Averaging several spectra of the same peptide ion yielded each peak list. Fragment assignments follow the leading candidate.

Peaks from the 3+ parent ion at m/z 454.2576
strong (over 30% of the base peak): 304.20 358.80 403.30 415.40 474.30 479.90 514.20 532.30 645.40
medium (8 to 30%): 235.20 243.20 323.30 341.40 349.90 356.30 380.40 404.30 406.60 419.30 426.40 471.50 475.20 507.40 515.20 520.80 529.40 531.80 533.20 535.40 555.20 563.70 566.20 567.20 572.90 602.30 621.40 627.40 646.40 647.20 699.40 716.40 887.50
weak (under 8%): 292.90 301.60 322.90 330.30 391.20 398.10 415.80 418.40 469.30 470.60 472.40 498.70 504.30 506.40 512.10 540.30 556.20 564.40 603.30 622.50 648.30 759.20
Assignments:
b2 235.20
y2 304.20
b6^2 323.30
b3-18 330.30
y6-18^2 349.90
y6^2 358.80
b7^2 380.40
y3 403.30
y3+i 404.30
y7^2 415.40
b4 419.30
y4 474.30
y4+i 475.20
b9^2 479.90
a5 504.30
y9^2 507.40
b10^2 529.40
b5 532.30
b5+i 533.20
y5 602.30
y5+i 603.30
b6-18 627.40
b6 645.40
b6+i 646.40
y6-17 699.40
y6 716.40
b8 887.50
ID: FSIALLNQAVER, almost certain, 99%
Modified residues: none
Molecular formula: C61H101N17O18
Calculated mass: 1359.7510 Da
Intensity explained: 64%
Bonds covered: 9 of 11
Order taken from the database: F1-S2, E11-R12

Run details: Source species: Escherichia coli. Fragmentation mode: CID. Fragment tolerance: 0.5 m/z.